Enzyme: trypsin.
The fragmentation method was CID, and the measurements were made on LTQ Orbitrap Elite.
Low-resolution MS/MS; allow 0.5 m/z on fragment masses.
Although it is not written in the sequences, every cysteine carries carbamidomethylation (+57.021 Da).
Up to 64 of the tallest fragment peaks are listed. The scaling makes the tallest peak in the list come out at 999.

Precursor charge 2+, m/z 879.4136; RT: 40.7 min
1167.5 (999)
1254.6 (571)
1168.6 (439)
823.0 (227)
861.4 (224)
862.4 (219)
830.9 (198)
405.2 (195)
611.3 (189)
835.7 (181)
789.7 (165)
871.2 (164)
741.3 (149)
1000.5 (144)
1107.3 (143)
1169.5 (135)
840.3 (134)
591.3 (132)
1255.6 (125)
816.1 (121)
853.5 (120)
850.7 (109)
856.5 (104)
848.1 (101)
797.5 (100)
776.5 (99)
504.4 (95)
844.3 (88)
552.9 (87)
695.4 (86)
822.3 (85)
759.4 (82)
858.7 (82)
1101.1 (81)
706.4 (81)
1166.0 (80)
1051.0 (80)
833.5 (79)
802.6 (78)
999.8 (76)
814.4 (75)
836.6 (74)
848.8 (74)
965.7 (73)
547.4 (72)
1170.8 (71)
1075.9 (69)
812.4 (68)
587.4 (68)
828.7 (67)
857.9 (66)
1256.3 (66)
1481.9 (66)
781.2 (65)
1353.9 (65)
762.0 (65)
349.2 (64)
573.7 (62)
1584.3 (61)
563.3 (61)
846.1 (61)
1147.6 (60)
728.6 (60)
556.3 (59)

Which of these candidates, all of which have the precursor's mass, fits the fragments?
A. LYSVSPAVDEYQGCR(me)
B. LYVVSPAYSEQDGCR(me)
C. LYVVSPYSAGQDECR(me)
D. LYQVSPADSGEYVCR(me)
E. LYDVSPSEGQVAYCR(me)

D fits best.

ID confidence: probable, 85%
Fragment matches: y2 (349.2); b3 (405.2); b4 (504.4); a5 (563.3); b5 (591.3); y4 (611.3); y13^2+ or b7-H2O (741.3); b7 (759.4); y6 (797.5); y14^2+ (823.0); b8-H2O (856.5); b10-H2O (1000.5); b11 (1147.6); y10 (1167.5); y10 iso1 (1168.6); y11 (1254.6); y11 iso1 (1255.6)